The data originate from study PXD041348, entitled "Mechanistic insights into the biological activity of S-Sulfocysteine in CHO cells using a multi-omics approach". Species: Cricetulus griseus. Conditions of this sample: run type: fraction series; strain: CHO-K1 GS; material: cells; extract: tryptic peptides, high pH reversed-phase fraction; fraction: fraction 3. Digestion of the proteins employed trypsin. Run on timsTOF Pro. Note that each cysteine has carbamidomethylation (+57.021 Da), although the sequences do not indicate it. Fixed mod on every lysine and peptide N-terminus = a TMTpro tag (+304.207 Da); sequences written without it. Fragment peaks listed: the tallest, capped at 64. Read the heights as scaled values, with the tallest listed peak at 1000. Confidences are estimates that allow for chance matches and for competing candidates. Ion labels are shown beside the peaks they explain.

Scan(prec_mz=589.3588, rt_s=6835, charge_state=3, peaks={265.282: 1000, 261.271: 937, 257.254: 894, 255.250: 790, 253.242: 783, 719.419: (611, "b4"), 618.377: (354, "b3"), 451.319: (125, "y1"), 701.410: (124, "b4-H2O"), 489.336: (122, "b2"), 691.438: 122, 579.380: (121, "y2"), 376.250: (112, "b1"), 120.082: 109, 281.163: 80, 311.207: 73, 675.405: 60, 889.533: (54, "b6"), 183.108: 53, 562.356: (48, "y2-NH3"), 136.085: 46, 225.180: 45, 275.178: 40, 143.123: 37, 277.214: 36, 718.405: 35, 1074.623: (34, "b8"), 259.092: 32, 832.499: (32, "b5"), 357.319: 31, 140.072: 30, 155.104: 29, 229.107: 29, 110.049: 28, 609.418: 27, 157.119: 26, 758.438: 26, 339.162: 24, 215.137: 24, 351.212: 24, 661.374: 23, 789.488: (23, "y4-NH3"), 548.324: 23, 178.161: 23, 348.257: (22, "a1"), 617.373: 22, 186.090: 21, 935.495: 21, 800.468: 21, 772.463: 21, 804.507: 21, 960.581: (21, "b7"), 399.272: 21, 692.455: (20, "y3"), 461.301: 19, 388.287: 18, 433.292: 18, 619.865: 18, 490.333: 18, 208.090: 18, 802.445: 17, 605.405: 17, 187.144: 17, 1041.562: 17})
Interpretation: ALETIGANLQK
Confidence: 99%
Modified residues: only the fixed ones; Calculated mass: 1765.0595 Da; Precursor error: -2.8 ppm; Bond coverage: 10 of 10; Measured neutral mass: 1765.055 Da; Order not fixed by the main ion series: none